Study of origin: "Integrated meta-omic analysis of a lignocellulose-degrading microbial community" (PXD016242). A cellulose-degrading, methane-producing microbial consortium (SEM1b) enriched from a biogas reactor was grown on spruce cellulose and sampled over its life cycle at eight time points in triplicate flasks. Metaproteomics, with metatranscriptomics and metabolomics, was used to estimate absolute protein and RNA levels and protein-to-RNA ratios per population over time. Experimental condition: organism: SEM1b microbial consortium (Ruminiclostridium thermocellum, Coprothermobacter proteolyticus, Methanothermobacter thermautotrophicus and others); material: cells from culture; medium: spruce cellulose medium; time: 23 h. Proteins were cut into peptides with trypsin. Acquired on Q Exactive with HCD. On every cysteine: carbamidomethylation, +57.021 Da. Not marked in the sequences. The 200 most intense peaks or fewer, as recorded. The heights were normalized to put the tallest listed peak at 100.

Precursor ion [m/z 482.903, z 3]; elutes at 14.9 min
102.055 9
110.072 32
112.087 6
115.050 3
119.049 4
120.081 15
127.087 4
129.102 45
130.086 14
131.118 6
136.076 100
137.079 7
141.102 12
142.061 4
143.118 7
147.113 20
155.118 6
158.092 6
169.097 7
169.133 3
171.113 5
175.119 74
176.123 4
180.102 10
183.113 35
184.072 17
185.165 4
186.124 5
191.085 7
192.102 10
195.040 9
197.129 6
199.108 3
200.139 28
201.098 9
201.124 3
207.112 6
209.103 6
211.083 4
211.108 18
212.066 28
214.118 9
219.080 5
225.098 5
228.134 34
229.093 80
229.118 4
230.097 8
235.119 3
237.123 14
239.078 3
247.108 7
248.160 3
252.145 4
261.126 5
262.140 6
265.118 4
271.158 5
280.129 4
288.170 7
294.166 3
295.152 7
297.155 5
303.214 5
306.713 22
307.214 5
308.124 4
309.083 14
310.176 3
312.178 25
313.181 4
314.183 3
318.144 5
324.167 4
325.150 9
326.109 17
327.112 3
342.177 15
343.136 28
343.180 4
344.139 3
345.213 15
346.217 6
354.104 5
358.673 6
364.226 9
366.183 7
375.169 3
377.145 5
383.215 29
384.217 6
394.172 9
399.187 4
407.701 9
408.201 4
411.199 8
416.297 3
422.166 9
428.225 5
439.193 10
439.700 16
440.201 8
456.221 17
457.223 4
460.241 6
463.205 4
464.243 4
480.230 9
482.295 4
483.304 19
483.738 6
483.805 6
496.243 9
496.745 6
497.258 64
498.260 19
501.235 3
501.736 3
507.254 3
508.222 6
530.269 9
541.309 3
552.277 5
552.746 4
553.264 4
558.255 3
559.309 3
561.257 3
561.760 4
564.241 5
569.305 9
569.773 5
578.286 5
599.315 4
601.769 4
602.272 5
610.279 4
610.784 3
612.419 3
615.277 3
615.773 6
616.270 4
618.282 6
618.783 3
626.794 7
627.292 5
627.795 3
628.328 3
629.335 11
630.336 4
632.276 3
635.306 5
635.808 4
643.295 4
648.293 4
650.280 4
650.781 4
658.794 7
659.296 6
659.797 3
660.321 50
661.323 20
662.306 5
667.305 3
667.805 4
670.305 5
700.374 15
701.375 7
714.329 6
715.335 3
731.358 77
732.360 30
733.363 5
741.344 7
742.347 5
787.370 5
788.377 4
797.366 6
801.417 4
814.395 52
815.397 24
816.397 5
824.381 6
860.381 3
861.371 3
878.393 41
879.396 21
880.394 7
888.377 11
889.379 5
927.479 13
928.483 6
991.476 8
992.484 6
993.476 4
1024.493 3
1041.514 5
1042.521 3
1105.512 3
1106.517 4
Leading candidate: INNNIM[Oxidation]AYNAHR
Confidence in the match: 0.99
PTMs: oxidation on M6
Explained intensity: 60%
Backbone bonds with an ion: 11 of 11
Precursor neutral mass: 1445.687 Da
Annotation: imm(H) 110.072 | imm(R-NH3) 112.087 | imm(Y) 136.076 | imm(Y) 13C 137.079 | y1-NH3+ 158.092 | y1+ 175.119 | y1+ 13C 176.123 | M[Oxidation]A-CO internal 191.085 | a2+ 200.139 | NN-CO internal 201.098 | AH internal 209.103 | b2-NH3+ 211.108 | M[Oxidation]A internal 219.080 | b2+ 228.134 | NN internal 229.093 | NN internal 13C 230.097 | IM[Oxidation] internal 261.126 | y2-H2O+ 294.166 | y2-NH3+ 295.152 | y2+ 312.178 | y2+ 13C 313.181 | b3-H2O+ 324.167 | b3-NH3+ 325.150 | b3+ 342.177 | NNN internal 343.136 | b3+ 13C 343.180 | NNN internal 13C 344.139 | y6++ 366.183 | NIM[Oxidation] internal 375.169 | y3+ 383.215 | y3+ 13C 384.217 | y7-CH4SO++ 407.701 | y7-CH4SO++ 13C 408.201 | a4+ 428.225 | b4-NH3+ 439.193 | y7++ 439.700 | y7++ 13C 440.201 | b4+ 456.221 | b4+ 13C 457.223 | y8-CH4SO++ 464.243 | y4-NH3+ 480.230 | y8++ 496.243 | y8++ 13C 496.745 | y4+ 497.258 | y4+ 13C 498.260 | a5+ 541.309 | b5-NH3+ 552.277 | y9++ 553.264 | b5+ 569.305 | y10-CH4SO++ 578.286 | y10-NH3++ 601.769 | y10-NH3++ 13C 602.272 | y10++ 610.279 | y10++ 13C 610.784 | y11-CH4SO++ 635.306 | y11-CH4SO++ 13C 635.808 | y5-NH3+ 643.295 | y11-NH3++ 658.794 | y11-NH3++ 13C 659.296 | y11-NH3++ 13C2 659.797 | y5+ 660.321 | y5+ 13C 661.323 | y11++ 667.305 | y11++ 13C 667.805 | y6-NH3+ 714.329 | y6-NH3+ 13C 715.335 | y6+ 731.358 | y6+ 13C 732.360 | y6+ 13C2 733.363 | b7+ 787.370 | b7+ 13C 788.377 | y7-CH4SO+ 814.395 | y7-CH4SO+ 13C 815.397 | y7-CH4SO+ 13C2 816.397 | y7-NH3+ 861.371 | y7+ 878.393 | y7+ 13C 879.396 | y7+ 13C2 880.394 | y8-CH4SO+ 927.479 | y8-CH4SO+ 13C 928.483 | y8+ 991.476 | y8+ 13C 992.484 | y9+ 1105.512 | y9+ 13C 1106.517